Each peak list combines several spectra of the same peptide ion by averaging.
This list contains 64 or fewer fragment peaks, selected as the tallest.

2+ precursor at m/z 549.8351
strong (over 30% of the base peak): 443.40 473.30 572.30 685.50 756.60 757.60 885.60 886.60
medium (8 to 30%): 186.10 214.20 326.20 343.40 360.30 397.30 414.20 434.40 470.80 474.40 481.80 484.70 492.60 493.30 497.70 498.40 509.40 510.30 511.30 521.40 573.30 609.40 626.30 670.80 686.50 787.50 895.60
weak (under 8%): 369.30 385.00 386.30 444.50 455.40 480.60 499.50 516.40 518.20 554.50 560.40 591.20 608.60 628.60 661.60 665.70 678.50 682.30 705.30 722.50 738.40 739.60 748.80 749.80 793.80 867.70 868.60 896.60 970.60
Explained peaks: y3 +RGK 360.30, y4 +L 473.30, y5 +V 572.30, y6 +L 685.50, y7 +A 756.60, y8 +E 885.60, y8^2+ 443.40, b2 +NV 214.20, b4 +EA 414.20, b6 +LV 626.30, b8 +LR 895.60, y4-H2O 455.40, y5-H2O 554.50, b3-NH3 326.20, b4-NH3 397.30, b5-H2O 509.40, b5-NH3 510.30, b6-NH3 609.40, b7-NH3 722.50, a4 386.30, a2 or y2-H2O 186.10, y6^2+ or b3 343.40, y4 iso1 474.40, y5 iso1 573.30, y6 iso1 686.50, y7 iso1 757.60, y8 iso1 886.60, b8 iso1 896.60
Putative peptide: NVEALVLRGK
Assignment confidence: very strong
Modifications: none; Intensity explained: 72%; Protein: DnaJ homolog subfamily C member 7 homolog (SPBC543.02c, Q9HGM9); Species: Schizosaccharomyces pombe

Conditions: The sample was obtained from Schizosaccharomyces pombe. Fragmented by CID. Expect fragment mass errors of up to 0.5 m/z.